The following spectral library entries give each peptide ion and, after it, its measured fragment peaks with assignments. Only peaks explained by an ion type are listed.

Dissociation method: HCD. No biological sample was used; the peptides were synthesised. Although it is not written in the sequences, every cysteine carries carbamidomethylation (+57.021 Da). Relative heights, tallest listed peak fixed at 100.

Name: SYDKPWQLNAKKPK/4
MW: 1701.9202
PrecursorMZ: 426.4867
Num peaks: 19
129.102 100 y_1-H2O+
130.086 15 y_1-NH3+
136.076 44 imm(Y)
147.113 16 y_1+
159.091 10 imm(W)
223.107 55 a_2+
226.155 11 y_2-H2O+
244.165 23 y_2+
251.105 3 b_2+
372.261 8 y_3+
412.195 12 internal PWQ
442.279 4 internal NAKK
556.831 4 y_9++
571.393 4 y_5+
605.358 6 y_10++
685.436 5 y_6+
798.525 5 y_7+
909.553 3 y_8-NH3+
926.580 4 y_8+
Assignment confidence: firm

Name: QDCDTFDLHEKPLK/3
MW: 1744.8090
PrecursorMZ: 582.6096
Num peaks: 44
110.071 70 imm(H)
120.081 51 imm(F)
129.102 84 y_1-H2O+
130.086 50 y_1-NH3+
133.043 88 imm(C(cam))
147.113 65 y_1+
183.149 33 internal PL-CO
189.087 12 internal DT-CO
199.071 25 internal DT-H2O
211.144 22 internal PL
217.081 19 internal DT
226.082 27 b_2-H2O+
227.066 52 b_2-NH3+
244.093 22 b_2+
251.150 26 internal LH
260.196 22 y_2+
263.103 11 internal FD
267.109 44 internal HE
276.065 29 internal DC
339.239 19 y_3-H2O+
357.249 100 y_3+
359.102 16 internal CDT-H2O
364.151 19 internal DTF
366.177 16 internal DLH
367.222 19 y_6-H2O++
376.227 46 y_6++
377.113 14 internal CDT
380.192 19 internal LHE
387.096 22 b_3-NH3+
395.203 35 internal HEK
432.768 27 y_7++
485.343 38 y_4+
490.284 18 y_8++
495.217 17 internal DLHE
501.140 22 b_4-H2O+
508.288 11 internal LHEK
563.816 17 y_9++
602.186 13 b_5-H2O+
605.338 20 y_10-H2O++
751.446 36 y_6+
864.280 41 b_7-H2O+
864.525 15 y_7+
977.367 14 b_8-H2O+
979.557 14 y_8+
Assignment confidence: firm

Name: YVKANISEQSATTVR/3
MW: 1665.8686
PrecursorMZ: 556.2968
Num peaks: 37
101.071 12 imm(Q)
102.055 13 imm(E)
136.076 59 imm(Y)
173.129 11 internal IS-CO
175.119 31 y_1+
186.087 7 internal AN
189.087 11 internal SE-CO
199.071 9 internal SE-H2O
201.123 10 internal IS
217.083 15 internal SE
228.134 8 internal NI
235.144 49 a_2+
257.161 11 y_2-NH3+
263.138 11 b_2+
274.188 9 y_2+
299.171 7 internal ANI
314.181 8 internal KAN
358.209 7 y_3-NH3+
372.703 13 y_7-H2O++
375.235 16 y_3+
386.204 7 internal ANIS
427.266 15 internal KANI
462.265 7 b_4+
476.283 61 y_4+
517.273 19 b_9++
547.319 57 y_5+
576.313 24 b_5+
616.345 8 y_6-H2O+
634.352 100 y_6+
689.399 13 b_6+
744.400 10 y_7-H2O+
745.384 23 y_7-NH3+
762.417 34 y_7+
776.419 8 b_7+
873.442 9 y_8-H2O+
891.451 21 y_8+
978.488 10 y_9+
Assignment confidence: firm

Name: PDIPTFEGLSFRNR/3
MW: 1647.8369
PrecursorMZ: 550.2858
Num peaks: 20
120.081 1 imm(F)
171.113 1 internal GL
175.119 2 y_1+
185.092 8 a_2+
199.108 2 internal PT
213.087 49 b_2+
298.177 2 a_3+
326.171 6 b_3+
425.238 5 y_7++
441.898 3 y_11+++
475.218 1 internal PTFE
489.759 1 y_8++
563.293 4 y_9++
613.818 9 y_10++
653.835 10 y_11-NH3++
662.344 100 y_11++
710.376 1 y_12-NH3++
718.886 13 y_12++
776.400 12 y_13++
832.444 1 y_7-NH3+
Assignment confidence: firm

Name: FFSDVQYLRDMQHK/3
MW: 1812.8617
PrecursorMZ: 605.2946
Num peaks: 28
110.071 14 imm(H)
120.081 100 imm(F)
129.102 10 y_1-H2O+
130.086 4 y_1-NH3+
136.076 5 imm(Y)
147.113 8 y_1+
228.134 2 internal VQ
266.161 6 y_2-H2O+
267.149 49 a_2+
284.171 10 y_2+
295.144 9 b_2+
302.134 2 internal SDV
543.271 5 y_4+
545.777 3 y_8++
601.295 2 y_9-NH3++
609.806 4 y_9++
650.332 3 y_10-H2O++
650.831 3 y_10-NH3++
659.340 15 y_10++
716.854 6 y_11++
751.365 9 y_12-H2O++
751.862 12 y_12-NH3++
760.369 53 y_12++
814.395 2 y_6+
824.900 6 y_13-H2O++
833.905 14 y_13++
927.480 3 y_7+
1090.541 3 y_8+
Assignment confidence: firm